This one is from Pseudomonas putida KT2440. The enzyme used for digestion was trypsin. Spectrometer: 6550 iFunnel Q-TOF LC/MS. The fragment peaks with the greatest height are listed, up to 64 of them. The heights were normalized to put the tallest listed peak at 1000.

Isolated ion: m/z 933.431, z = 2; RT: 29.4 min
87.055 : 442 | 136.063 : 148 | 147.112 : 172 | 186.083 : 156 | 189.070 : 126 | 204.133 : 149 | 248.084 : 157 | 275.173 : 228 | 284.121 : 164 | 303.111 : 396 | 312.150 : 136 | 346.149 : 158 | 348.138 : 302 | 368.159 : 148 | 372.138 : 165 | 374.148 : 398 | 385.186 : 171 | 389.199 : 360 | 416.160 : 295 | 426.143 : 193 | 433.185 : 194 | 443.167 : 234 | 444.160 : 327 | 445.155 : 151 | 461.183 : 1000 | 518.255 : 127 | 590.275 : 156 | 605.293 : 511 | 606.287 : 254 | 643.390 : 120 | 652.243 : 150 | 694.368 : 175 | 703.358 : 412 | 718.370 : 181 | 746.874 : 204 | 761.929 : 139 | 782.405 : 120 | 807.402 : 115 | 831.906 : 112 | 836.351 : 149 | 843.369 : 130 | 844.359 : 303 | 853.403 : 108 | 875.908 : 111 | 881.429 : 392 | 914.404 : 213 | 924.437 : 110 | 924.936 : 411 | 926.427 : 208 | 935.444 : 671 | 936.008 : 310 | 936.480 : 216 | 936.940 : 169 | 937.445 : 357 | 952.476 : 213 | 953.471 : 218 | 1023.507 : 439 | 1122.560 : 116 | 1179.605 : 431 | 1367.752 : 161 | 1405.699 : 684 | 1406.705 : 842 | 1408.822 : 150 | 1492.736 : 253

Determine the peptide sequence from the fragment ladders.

Neutral precursor mass: 1864.847 Da, from m/z 933.431 at charge 2+.

y ions in order from the C-terminus, measured from water plus a proton (19.018):
y1 147.112: +128.094 = K
y2 204.133: +57.021 = G
y3 275.173: +71.040 = A
y5 518.255: +243.082 = perhaps D + Q, or E + N, or G + W (order unknown)
y6 605.293: +87.038 = S
y7 718.370: +113.077 = L/I
y8 881.429: +163.059 = Y
y9 952.476: +71.047 = A
y10 1023.507: +71.031 = A
y11 1122.560: +99.053 = V
Last y ion to MH+: 743.29 = a stretch that the mass alone does not identify

b ladder from the N-terminus, baseline proton = 1.007:
b2 189.070: +188.063 = perhaps G + M, or S + T (order unknown)
b3 303.111: +114.041 = N
b4 374.148: +71.037 = A
b5 461.183: +87.035 = S
b ion 843.369: +382.186 = a stretch that the mass alone does not identify
b ion 914.404: +71.035 = A

Across the two ladders, b 461.183 to the complement of y 1122.560: 283.12 = perhaps P + W (order unknown)

Reading, N- to C-terminus: <gap 188.063>NAS<gap 283.12>VAAYLS<gap 243.082>AGK (unresolved stretches are given as masses). L stands for leucine or isoleucine, which have the same mass.

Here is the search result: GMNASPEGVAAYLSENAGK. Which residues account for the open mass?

- GM: calculated 188.062, observed 188.063
- PEG: calculated 283.117, observed 283.12
- EN: calculated 243.086, observed 243.082
Whole peptide: calculated 1864.863 Da, measured 1864.847.

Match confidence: 99%
Fragment annotation:
imm N	87.06
y1	147.11
b2	189.07
y2	204.13
y3	275.17
b3	303.11
b4	374.15
a5	433.19
b5-18	443.17
b5-17	444.16
b5	461.18
y5	518.26
y6	605.29
y14^2	703.36
y7	718.37
y15^2	746.87
b9	843.37
y8	881.43
b10	914.40
precursor-18^2	924.44
precursor-17^2	924.94
y9-17	935.44
y9	952.48
y9+i	953.47
y10	1023.51
y11	1122.56
y12	1179.61
y14	1405.70
y14+i	1406.71
y15	1492.74